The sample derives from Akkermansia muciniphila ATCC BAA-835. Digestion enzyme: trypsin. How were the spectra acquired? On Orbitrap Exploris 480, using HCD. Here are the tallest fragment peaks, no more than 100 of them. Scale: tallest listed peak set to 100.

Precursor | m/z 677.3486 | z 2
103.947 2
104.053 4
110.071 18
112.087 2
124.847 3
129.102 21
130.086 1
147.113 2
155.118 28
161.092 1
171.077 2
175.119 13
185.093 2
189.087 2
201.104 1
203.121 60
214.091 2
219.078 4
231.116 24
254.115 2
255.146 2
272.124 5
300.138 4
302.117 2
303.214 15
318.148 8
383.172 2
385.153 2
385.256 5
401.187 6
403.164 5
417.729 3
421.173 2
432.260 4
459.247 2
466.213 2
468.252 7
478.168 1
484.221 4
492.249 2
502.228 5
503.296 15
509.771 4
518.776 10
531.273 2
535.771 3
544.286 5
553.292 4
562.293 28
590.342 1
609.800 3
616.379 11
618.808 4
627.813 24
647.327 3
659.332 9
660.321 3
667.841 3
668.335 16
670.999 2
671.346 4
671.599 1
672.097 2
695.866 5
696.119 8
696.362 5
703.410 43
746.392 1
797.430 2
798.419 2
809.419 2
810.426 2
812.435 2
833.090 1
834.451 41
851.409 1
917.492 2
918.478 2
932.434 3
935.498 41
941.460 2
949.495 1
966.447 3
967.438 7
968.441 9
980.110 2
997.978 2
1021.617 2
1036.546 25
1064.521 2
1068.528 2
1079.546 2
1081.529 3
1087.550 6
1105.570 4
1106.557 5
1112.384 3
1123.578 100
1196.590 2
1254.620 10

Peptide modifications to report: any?
No, nothing to report.

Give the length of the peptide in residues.
Length: 12 residues.

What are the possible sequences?
VMSTTMSIAEKR
Probability: 99%
Also possible: none found

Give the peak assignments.
1123.578 y10; 203.121 a2; 703.410 y6; 935.498 y8; 834.451 y7; 562.293 y10(2+); 1036.546 y9; 627.813 y11(2+); 231.116 b2; 503.296 y4; 303.214 y2; 175.119 y1; 616.379 y5; 518.776 y9(2+); 1254.620 y11; 318.148 b3; 468.252 y8(2+); 401.187 b4-18; 502.228 b5-18; 1106.557 y10-17; 432.260 y3; 553.292 y10-18(2+); 300.138 b3-18; 1105.570 y10-18; 219.078 int MS; 618.808 y11-18(2+); 509.771 y9-18(2+); 104.053 immonium M; 417.729 y7(2+); 421.173 int MSTT; 459.247 y8-18(2+); 918.478 y8-17; 171.077 int ST-18; 112.087 immonium R-17; 917.492 y8-18; 189.087 int ST; 161.092 int ST-28

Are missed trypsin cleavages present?
1 (after K11).